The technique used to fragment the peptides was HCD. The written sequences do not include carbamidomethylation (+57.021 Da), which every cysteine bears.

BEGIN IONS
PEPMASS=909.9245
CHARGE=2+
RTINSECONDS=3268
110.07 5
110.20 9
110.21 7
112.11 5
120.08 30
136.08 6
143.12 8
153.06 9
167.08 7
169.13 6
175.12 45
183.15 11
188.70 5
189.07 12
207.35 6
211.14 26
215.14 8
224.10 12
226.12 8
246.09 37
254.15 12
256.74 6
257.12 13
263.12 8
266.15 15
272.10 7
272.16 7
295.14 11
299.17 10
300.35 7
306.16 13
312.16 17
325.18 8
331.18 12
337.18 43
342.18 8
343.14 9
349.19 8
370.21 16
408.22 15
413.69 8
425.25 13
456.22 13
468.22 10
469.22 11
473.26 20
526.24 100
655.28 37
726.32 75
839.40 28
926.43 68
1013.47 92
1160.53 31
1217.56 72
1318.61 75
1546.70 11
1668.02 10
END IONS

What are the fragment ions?
175.12 -> y1 | 306.16 -> y2 | 469.22 -> y3 | 526.24 -> y4 | 655.28 -> y5 | 726.32 -> y6 | 839.40 -> y7 | 926.43 -> y8 | 1013.47 -> y9 | 1160.53 -> y10 | 1217.56 -> y11 | 1318.61 -> y12 | 189.07 -> int MG | 215.14 -> int LT | 246.09 -> int MGG | 254.15 -> int GLT-H2O | 272.16 -> int GLT | 120.08 -> immonium F | 136.08 -> immonium Y

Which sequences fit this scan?
AAMGGLTGFSSLAEGYMR [0.99]

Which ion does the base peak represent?
Ion y4 is the peak at m/z 526.24: the last 4 residues (GYMR), charge 1+.